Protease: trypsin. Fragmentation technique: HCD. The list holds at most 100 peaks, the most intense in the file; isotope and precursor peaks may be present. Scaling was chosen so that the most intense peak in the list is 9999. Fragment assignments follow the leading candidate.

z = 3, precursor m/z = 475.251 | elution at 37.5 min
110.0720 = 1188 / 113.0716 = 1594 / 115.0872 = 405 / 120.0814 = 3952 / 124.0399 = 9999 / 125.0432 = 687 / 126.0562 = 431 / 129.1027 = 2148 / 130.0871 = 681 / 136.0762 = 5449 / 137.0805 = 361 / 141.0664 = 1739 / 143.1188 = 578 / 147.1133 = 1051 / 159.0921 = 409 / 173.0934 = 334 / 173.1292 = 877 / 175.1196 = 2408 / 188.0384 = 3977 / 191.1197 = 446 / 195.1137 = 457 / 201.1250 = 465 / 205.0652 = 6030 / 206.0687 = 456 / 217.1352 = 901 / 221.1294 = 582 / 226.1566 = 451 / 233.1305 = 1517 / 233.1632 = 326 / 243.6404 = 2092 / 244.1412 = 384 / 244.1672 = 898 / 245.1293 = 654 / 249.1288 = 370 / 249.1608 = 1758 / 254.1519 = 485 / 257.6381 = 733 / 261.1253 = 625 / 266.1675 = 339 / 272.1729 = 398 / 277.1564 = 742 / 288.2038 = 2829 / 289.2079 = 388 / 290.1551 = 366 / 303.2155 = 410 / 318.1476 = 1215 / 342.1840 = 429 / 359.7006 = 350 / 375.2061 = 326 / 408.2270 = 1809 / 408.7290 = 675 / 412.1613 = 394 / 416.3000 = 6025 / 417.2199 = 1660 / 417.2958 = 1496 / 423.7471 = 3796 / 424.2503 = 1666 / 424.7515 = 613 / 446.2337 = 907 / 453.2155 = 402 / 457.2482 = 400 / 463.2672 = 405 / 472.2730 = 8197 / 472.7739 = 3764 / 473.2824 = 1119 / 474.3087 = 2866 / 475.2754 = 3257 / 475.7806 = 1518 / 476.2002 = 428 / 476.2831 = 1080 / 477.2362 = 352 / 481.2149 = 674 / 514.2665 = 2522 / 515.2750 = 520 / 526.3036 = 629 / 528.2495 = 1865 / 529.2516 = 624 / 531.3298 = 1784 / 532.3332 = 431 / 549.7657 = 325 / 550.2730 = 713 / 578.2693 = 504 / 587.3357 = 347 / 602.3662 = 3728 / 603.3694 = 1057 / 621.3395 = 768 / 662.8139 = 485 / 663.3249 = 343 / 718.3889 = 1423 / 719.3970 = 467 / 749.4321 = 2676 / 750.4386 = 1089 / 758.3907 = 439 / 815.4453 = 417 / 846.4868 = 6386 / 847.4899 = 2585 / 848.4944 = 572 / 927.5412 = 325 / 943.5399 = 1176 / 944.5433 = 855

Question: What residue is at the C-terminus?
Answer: K (lysine).

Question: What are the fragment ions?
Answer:
120.0814,F immonium
129.1027,y1-H2O
130.0871,y1-NH3
136.0762,Y immonium
137.0805,Y immonium isotope
141.0664,b2-CH4SO
147.1133,y1
195.1137,internal PP
205.0652,b2
206.0687,b2 isotope
217.1352,internal PF-CO
233.1305,internal YP-CO
245.1293,internal PF
249.1608,internal IY-CO
254.1519,b3-CH4SO
261.1253,internal YP
266.1675,y4++
277.1564,internal IY
290.1551,a3
303.2155,y2
318.1476,b3
342.1840,internal PPF
416.3000,y3
423.7471,y7++
424.2503,y7++ isotope
424.7515,y7++ 2nd isotope
453.2155,a4
463.2672,y8-H2O++
472.2730,y8++
472.7739,y8++ isotope
481.2149,b4
514.2665,b5-CH4SO
515.2750,b5-CH4SO isotope
528.2495,internal PPFAD
529.2516,internal PPFAD isotope
531.3298,y4
532.3332,y4 isotope
550.2730,a5
578.2693,b5
602.3662,y5
603.3694,y5 isotope
749.4321,y6
750.4386,y6 isotope
758.3907,b7-CH4SO
846.4868,y7
847.4899,y7 isotope
848.4944,y7 2nd isotope
943.5399,y8
944.5433,y8 isotope

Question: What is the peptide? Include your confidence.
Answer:
1. GM(ox)IYPPFADIRK (confident)

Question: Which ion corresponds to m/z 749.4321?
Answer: At m/z 749.4321 the ion is y6, which denotes the last 6 residues (FADIRK), charge 1+.

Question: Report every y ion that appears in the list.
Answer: y1, y2, y3, y4, y5, y6, y7 and y8.

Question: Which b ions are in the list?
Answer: b2, b3, b4 and b5.